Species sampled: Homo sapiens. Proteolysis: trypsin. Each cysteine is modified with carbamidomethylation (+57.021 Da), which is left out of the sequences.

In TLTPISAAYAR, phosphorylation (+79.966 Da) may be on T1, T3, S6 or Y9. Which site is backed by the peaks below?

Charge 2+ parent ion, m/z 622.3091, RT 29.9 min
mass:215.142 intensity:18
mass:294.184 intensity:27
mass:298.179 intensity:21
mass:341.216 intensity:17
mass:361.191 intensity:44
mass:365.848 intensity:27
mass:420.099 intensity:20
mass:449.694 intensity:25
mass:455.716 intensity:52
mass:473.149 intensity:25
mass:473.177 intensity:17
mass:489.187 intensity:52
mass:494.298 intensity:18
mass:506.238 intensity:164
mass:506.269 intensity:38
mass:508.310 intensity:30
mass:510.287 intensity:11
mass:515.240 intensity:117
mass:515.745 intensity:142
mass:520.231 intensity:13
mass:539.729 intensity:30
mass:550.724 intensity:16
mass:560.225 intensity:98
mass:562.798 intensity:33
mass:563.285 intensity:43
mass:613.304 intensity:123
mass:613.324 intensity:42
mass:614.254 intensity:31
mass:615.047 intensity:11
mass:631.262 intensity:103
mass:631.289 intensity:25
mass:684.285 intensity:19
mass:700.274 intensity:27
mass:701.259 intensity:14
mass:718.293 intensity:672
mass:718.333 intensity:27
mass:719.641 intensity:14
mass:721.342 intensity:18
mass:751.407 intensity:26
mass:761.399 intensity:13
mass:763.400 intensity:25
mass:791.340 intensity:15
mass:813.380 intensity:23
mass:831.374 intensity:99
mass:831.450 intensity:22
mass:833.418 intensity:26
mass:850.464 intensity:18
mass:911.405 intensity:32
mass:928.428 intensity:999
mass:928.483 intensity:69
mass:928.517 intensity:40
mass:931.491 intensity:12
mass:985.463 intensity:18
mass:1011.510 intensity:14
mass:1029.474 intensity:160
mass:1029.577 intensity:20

Putting the modification on Y9 matches y3 at 489.187, y4 at 560.225 and y5 at 631.262; putting it on S6 does not. Localization to Y9 is in line with y5 at 631.262, y6 at 718.293 and y8 at 928.428; localization to T3 is not. Ion(s) y6 at 718.293, y8 at 928.428 and y9 at 1029.474: match for Y9, no match for T1. The answer is Y9, corresponding to TLTPISAAY[Phospho]AR.

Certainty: secure
Interpreted peaks:
  215.14 b2
  298.18 b3-H2O
  455.72 y8-H2O++
  489.19 y3
  506.24 y9-H2O++
  508.31 b5-H2O
  515.24 y9++
  515.75 y9++ M+1
  560.23 y4
  613.30 prec-H2O++
  631.26 y5
  700.27 y6-H2O
  701.26 y6-NH3
  718.29 y6
  831.37 y7
  911.41 y8-NH3
  928.43 y8
  1029.47 y9